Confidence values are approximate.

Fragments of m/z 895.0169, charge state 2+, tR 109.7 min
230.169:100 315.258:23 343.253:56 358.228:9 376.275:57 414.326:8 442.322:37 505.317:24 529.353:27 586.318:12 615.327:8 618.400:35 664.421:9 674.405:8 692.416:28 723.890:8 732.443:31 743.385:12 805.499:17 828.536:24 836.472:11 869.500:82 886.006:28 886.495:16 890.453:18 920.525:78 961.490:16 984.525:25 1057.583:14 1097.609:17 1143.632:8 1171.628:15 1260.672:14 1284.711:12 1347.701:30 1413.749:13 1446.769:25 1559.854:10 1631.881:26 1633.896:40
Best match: (tmt)-LVSYLDHNLEK(tmt) - secure
Mods: a TMT 6/10/11-plex tag on the N-terminus and a TMT 6/10/11-plex tag on K11; Molecular formula: C76[13C]8H135N17[15N]2O23; Calculated monoisotopic mass: 1788.0187 Da; Mass error: +0.3 ppm; Matched intensity: 83%; Protein's organism: Felis catus; Observed mass: 1788.019 Da; Residues the ladder does not order: none
Explained peaks: 230.169 = tag ion, 315.258 = a1, 343.253 = b1, 376.275 = y1, 414.326 = a2, 442.322 = b2, 505.317 = y2, 529.353 = b3, 586.318 = b8^2+, 618.400 = y3, 664.421 = a4, 674.405 = b4-H2O, 692.416 = b4, 723.890 = y10^2+, 732.443 = y4, 805.499 = b5, 869.500 = y5, 886.006 = precursor-H2O^2+, 886.495 = precursor-NH3^2+, 920.525 = b6, 984.525 = y6, 1057.583 = b7, 1097.609 = y7, 1143.632 = a8, 1171.628 = b8, 1260.672 = y8, 1284.711 = b9, 1347.701 = y9, 1413.749 = b10, 1446.769 = y10

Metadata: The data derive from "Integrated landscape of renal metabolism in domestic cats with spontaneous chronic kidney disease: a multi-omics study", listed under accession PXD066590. Source organism: Felis catus. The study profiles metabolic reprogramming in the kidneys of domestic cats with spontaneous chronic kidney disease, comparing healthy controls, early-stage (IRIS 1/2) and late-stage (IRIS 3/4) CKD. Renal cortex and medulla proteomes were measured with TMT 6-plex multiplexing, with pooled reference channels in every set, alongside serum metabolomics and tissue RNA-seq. Sample details: material: kidney cortex. Digested with trypsin. Analysis was carried out on Orbitrap Fusion Lumos.